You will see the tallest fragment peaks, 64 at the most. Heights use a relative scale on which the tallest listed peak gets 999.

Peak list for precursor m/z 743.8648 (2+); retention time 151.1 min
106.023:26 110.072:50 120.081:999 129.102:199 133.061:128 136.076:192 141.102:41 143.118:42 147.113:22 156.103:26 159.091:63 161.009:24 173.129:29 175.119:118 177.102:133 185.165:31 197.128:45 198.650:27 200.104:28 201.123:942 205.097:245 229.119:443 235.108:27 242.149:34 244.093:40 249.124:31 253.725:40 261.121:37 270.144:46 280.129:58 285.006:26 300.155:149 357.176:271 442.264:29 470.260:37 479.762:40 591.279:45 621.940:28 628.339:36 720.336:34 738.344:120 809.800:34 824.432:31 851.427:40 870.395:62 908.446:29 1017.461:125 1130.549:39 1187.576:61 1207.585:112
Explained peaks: 133.061 is y2; 280.129 is y3; 870.395 is y8; 1017.461 is y9; 1130.549 is y10; 1187.576 is y11; 229.119 is b2; 300.155 is b3; 357.176 is b4; 470.260 is b5; 1207.585 is b11; 201.123 is a2; 442.264 is a5; 177.102 is int. GF-CO; 205.097 is int. GF; 242.149 is int. IAG; 120.081 is imm F
ID: DIAGIFKEFEGFGG - confident
Modified residues: none
Explained intensity: 70%
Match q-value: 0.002
Source protein: 4-hydroxy-2-oxoglutarate aldolase, mitochondrial (NEMVEDRAFT_v1g82674, A7RIM3)
Protein positions: 284-297
Taxon: Nematostella vectensis
Measured neutral mass: 1485.715 Da
Cleavage: one end was not made by the enzyme
Residues the ladder does not order: D1-I2, K7-G11

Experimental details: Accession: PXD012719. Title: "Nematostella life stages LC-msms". Origin (species): Nematostella vectensis. Protease for the digest: trypsin. Fragment spectra were generated by HCD and measured on Q Exactive.